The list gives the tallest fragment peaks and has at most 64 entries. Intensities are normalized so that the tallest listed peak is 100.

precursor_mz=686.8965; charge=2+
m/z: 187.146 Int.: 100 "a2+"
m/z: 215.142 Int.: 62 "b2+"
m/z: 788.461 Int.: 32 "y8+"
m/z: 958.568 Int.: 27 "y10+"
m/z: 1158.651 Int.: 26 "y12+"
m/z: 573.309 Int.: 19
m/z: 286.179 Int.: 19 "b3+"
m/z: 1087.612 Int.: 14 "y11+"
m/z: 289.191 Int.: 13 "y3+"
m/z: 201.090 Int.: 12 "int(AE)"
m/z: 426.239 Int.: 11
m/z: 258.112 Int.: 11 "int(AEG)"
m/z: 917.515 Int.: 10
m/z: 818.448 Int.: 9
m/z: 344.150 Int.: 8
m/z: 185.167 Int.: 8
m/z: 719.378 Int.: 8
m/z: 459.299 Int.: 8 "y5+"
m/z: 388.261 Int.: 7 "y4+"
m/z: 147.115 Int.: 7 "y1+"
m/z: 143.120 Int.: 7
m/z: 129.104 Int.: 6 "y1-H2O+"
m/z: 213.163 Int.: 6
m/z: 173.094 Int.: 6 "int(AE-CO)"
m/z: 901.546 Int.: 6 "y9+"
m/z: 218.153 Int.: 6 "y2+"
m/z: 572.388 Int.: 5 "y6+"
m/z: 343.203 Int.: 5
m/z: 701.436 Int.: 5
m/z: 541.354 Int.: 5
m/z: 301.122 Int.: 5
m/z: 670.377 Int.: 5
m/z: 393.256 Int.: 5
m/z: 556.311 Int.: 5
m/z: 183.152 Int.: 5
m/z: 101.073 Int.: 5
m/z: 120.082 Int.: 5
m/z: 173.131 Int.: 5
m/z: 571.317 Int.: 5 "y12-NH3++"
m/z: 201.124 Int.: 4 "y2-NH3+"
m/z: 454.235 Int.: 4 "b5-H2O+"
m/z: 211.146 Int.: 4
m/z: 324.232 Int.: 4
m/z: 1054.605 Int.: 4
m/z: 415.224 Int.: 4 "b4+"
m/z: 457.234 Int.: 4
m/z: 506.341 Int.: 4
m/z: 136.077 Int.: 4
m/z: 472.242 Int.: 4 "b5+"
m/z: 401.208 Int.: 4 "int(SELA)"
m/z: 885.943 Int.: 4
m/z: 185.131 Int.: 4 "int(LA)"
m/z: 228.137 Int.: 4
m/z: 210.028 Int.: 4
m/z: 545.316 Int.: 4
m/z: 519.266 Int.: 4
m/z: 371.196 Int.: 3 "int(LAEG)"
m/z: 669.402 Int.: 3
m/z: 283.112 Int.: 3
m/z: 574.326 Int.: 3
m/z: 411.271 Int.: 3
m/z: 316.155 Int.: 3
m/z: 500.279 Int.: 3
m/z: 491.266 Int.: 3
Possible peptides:
1. TLAEGISELAVAAK [99%]
Modifications: none
Elemental formula: C60H105N15O21
Precursor error: +12.7 ppm
Backbone bonds with an ion: 11 of 13
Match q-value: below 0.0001
Order not shown by the fragments: T1-L2, S7-E8

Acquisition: The sample: material: bacterial cells; medium: meat simulation medium; time: exponential growth phase. Cleavage enzyme: trypsin. The peptide ions were fragmented by HCD; the mass spectrometer was Q Exactive HF-X.